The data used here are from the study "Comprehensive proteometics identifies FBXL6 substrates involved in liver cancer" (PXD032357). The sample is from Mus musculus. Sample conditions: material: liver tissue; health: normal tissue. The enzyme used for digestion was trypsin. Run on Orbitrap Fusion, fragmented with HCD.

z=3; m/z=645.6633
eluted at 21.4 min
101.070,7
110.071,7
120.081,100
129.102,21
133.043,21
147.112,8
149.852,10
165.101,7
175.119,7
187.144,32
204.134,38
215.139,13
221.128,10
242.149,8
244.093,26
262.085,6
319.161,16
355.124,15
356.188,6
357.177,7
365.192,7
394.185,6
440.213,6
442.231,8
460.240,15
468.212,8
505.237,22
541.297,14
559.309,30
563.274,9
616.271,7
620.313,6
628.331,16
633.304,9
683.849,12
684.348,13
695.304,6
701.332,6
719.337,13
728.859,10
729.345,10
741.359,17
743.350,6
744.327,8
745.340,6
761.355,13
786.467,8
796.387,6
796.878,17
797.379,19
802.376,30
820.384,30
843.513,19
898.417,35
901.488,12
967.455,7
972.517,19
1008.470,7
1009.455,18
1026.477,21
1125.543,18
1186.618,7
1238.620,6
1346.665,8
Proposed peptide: TLFVQC[+57.0215]DVADQK[+114.0429]QLR
Estimated confidence: 0.99
Modifications: carbamidomethylation on C6 and a diglycine remnant of ubiquitin on K12
Chemical formula: C82H135N25O27S
Monoisotopic mass: 1933.9680 Da
Share of listed intensity explained: 27%
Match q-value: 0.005
Measured neutral mass: 1933.968 Da
Residues whose order the peaks leave open: T1-L2, F3-Q5, D7-V8, Q11-L14
Identified fragments: imm Q = 101.070 | imm F = 120.081 | imm C(cam) = 133.043 | y1 = 175.119 | a2 = 187.144 | b2 = 215.139 | y11-H2O^2+ = 728.859 | y11-NH3^2+ = 729.345 | y5 = 786.467 | y6 = 901.488 | y7 = 972.517 | y9 = 1186.618 | y10 = 1346.665